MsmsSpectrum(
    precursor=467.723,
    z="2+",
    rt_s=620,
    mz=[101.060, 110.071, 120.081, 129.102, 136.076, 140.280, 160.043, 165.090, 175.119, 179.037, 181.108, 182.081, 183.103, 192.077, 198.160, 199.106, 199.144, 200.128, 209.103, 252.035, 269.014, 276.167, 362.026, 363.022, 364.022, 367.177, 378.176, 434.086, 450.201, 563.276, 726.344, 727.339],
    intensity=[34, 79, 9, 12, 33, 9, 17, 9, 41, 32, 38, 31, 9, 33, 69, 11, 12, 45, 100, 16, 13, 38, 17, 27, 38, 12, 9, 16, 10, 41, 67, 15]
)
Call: AHYTGETR [0.98]
Calculated mass: 933.4304 Da
Matched intensity: 46%
Bond coverage: 4 of 7
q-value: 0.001
Measured neutral mass: 933.431 Da
Stretches of unproven order: A1-H2, T4-E6
Ions assigned:
  175.12 y1
  276.17 y2
  563.28 y5
  726.34 y6
  209.10 b2
  181.11 a2
  110.07 imm. H
  136.08 imm. Y

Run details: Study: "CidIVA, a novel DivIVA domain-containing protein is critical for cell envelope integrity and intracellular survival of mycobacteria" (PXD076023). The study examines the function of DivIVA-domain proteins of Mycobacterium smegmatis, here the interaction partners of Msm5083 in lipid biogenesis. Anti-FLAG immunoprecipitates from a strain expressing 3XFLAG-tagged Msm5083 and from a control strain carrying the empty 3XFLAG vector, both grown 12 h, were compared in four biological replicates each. Sample details: organism: Mycobacterium smegmatis; material: cell lysate immunoprecipitate; treatment: anti-FLAG pull-down; time: 12 h growth. Cleaved with trypsin. Fragmentation by HCD; spectra measured on orbitrap.